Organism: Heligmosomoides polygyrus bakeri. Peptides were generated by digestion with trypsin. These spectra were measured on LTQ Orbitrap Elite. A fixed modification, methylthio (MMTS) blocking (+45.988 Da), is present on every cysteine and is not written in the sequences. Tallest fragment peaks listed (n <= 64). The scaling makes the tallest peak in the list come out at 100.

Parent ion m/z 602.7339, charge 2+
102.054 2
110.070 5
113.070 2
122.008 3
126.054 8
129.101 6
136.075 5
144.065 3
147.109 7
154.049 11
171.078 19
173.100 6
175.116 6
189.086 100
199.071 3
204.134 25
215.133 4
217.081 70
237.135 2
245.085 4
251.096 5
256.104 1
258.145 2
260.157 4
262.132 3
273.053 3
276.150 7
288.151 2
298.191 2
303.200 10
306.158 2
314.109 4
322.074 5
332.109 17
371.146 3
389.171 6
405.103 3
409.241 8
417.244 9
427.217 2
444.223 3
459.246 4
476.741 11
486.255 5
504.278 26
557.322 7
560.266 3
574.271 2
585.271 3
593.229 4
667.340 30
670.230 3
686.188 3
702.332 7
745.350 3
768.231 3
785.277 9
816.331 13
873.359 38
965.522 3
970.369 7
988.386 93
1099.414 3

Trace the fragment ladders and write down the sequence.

The precursor has m/z 602.7339 and charge 2+, which gives a neutral mass of 1203.453 Da.

y ladder, read from the C-terminal end, beginning with water plus a proton (19.018):
y2 204.134: +185.116 = a gap that fits G + K (order open)
y3 303.200: +99.066 = V
y4 417.244: +114.044 = N
y5 504.278: +87.034 = S
y6 667.340: +163.062 = Y
y7 816.331: +148.991 = C(+45.99)
y8 873.359: +57.028 = G
y9 988.386: +115.027 = D
Remainder from the last y ion to MH+: 216.07 = a gap that fits D + T, or E + S (order open)

The b series goes from the N-terminus, and its starting value is a proton (1.007):
b2 217.081: +216.074 = a gap that fits D + T, or E + S (order open)
b3 332.109: +115.028 = D

From these steps alone: [216.074]DGCYSNV[185.116].

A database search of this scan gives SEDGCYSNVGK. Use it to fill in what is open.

The gap of 216.074 is SE, calculated 216.075.
The gap of 185.116 is GK, calculated 185.116.
Total: 1203.454 Da calculated, 1203.453 Da from the precursor.

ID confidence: 99%
Peak assignments:
189.086 a2
988.386 y9
217.081 b2
873.359 y8
667.340 y6
504.278 y5
204.134 y2
332.109 b3
816.331 y7
303.200 y3
417.244 y4
970.369 y9-H2O
129.101 y1-H2O
136.075 imm. Y
199.071 b2-H2O
1099.414 y10-H2O
102.054 imm. E